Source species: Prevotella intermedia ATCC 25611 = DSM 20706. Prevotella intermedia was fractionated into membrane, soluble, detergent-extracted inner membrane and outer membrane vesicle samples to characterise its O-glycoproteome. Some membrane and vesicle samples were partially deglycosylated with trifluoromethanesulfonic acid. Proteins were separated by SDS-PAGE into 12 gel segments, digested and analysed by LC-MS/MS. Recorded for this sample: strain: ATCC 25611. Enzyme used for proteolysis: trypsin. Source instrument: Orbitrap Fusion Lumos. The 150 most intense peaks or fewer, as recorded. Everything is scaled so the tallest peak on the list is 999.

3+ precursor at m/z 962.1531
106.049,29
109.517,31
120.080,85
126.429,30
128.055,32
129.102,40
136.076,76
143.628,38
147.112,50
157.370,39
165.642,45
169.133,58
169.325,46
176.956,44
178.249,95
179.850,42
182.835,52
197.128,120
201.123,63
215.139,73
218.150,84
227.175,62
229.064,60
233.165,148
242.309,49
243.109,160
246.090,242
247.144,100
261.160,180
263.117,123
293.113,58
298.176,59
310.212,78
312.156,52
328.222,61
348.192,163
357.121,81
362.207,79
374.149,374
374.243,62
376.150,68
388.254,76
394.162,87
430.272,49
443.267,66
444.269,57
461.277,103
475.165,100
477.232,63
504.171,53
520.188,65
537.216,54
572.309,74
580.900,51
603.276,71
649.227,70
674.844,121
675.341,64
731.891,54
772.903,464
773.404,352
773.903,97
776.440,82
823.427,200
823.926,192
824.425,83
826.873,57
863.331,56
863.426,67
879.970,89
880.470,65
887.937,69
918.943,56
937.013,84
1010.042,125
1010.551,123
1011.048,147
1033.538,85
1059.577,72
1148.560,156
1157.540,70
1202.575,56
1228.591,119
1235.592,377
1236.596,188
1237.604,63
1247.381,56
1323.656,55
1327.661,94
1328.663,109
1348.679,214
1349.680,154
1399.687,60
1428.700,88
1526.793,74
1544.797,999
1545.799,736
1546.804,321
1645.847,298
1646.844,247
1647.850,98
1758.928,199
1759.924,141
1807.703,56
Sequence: MNQYETVFILTPVLSDEQMKEAVAK, 99%
Modified residues: none; Chemical formula: C128H206N30O41S2; Monoisotopic mass: 2883.4398 Da; Precursor mass error: -0.8 ppm; Intensity explained: 79%; Bonds covered: 16 of 24; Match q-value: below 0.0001; Taxon: Prevotella intermedia; Residues the ladder does not order: M1-N2, E5-T6, F8-I9, P12-V13, E17-Q18, M19-E21, A22-V23
Labelled peaks: imm(F) (120.080); y1-18 (129.102); imm(Y) (136.076); y1 (147.112); PV-28 internal (169.133); PV internal (197.128); y2-17 (201.123); LT internal (215.139); y2 (218.150); IL internal (227.175); b2-17 (229.064); FI-28 internal (233.165); NQ internal (243.109); b2 (246.090); VF internal (247.144); FI internal (261.160); YE internal (293.113); TPV internal (298.176); PVL internal (310.212); ILT internal (328.222); TVF internal (348.192); b3-17 (357.121); b3 (374.149); FIL internal (374.243); YET-18 internal (376.150); y4 (388.254); YET internal (394.162); TVFI internal (461.277); ETVF internal (477.232); b4-17 (520.188); b4 (537.216); b5-17 (649.227); y12^2 (674.844); y12^2 iso1 (675.341); y14^2 (772.903); y14^2 iso1 (773.404); y14^2 iso2 (773.903); y7 (776.440); y15^2 (823.427); y15^2 iso1 (823.926); y15^2 iso2 (824.425); y16^2 (879.970); y16^2 iso1 (880.470); y18^2 (1010.042); y18^2 iso1 (1010.551); y18^2 iso2 (1011.048); y9 (1033.538); y19^2 (1059.577); y10 (1148.560); y11 (1235.592); y11 iso1 (1236.596); y11 iso2 (1237.604); y12 (1348.679); y12 iso1 (1349.680); y14-18 (1526.793); y14 (1544.797); y14 iso1 (1545.799); y14 iso2 (1546.804); y15 (1645.847); y15 iso1 (1646.844); y15 iso2 (1647.850); y16 (1758.928); y16 iso1 (1759.924)